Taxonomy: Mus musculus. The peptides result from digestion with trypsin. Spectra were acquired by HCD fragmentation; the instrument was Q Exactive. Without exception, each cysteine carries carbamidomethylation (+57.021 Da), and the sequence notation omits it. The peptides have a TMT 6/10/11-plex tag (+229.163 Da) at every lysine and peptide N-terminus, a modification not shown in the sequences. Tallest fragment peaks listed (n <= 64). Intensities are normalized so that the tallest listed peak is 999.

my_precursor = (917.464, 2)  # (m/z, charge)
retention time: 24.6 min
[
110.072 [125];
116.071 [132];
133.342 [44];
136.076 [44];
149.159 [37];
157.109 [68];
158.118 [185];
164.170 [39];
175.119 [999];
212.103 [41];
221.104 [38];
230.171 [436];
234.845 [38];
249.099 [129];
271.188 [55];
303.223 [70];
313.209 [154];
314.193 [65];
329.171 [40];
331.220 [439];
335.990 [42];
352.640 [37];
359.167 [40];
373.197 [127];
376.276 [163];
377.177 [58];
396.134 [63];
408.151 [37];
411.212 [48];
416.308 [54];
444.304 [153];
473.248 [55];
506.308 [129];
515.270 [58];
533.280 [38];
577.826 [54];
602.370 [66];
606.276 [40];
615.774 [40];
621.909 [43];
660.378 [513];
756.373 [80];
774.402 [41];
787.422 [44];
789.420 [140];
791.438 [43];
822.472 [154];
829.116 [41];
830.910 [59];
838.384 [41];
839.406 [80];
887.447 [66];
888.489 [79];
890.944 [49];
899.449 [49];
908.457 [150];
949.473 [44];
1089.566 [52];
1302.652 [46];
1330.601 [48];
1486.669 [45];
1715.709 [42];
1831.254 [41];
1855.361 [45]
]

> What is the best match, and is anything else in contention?
1) TLTDEVNSPDSDRR [very strong]

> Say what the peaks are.
mz,ion
175.119,y1
533.280,y4
331.220,b1
444.304,b2
660.378,b4
789.420,b5
888.489,b6
1089.566,b8
157.109,y1-18
313.209,y2-18
314.193,y2-17
515.270,y4-18
1486.669,b12-17
303.223,a1
416.308,a2
908.457,prec-18(2+)
359.167,internal SDR
230.171,cleaved tag

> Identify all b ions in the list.
b1, b2, b4, b5, b6 and b8.

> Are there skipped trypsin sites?
No cut occurred after R13, so the count is 1.

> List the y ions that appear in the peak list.
y1 and y4.